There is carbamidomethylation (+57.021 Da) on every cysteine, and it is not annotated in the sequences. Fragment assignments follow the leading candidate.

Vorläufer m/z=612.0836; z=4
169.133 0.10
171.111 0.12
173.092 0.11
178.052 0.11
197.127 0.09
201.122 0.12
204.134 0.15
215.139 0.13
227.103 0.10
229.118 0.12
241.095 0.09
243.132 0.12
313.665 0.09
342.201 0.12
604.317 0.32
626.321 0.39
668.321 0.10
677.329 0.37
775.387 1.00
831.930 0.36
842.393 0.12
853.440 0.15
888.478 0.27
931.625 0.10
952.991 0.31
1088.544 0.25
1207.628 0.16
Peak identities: 204.134 -> y2 +GK; 626.321 -> y6; 313.665 -> y6++; 842.393 -> y8 +TD; 1088.544 -> y10 +FV; 677.329 -> y12++ +HQ; 775.387 -> y14++ +PV; 831.930 -> y15++ +L; 888.478 -> y16++ +L; 952.991 -> y17++ +E; 171.111 -> b2 +LG; 668.321 -> y12-H2O++; 169.133 -> int PV-CO; 173.092 -> int TA; 197.127 -> int PV; 201.122 -> int VT; 215.139 -> int EL-CO; 229.118 -> int VE; 243.132 -> int EL; 342.201 -> int VEL
Leading candidate: LGVTAVELLPVHQFVTDHGLDGK
Chance of being right: 90%
Modified residues: none; Elemental formula: C111H177N29O33; Calculated mass: 2444.3064 Da; Intensity explained: 81%; Cleavages seen: 10 of 22; Protein match: Glycogen debranching enzyme GlgX (RAM_13170, A0A9R0U7U9); Species: Amycolatopsis mediterranei; Measured neutral mass: 2444.305 Da; Order not shown by the fragments: L1-G2, V3-V6, P10-V11, H12-Q13, F14-V15, T16-D17, H18-D21, G22-K23

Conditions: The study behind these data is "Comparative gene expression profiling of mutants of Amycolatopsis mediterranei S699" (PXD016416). The sample originates from Amycolatopsis mediterranei S699. Sample details: material: cells. The protein sample was treated with trypsin for digestion. Spectrometer: Q Exactive.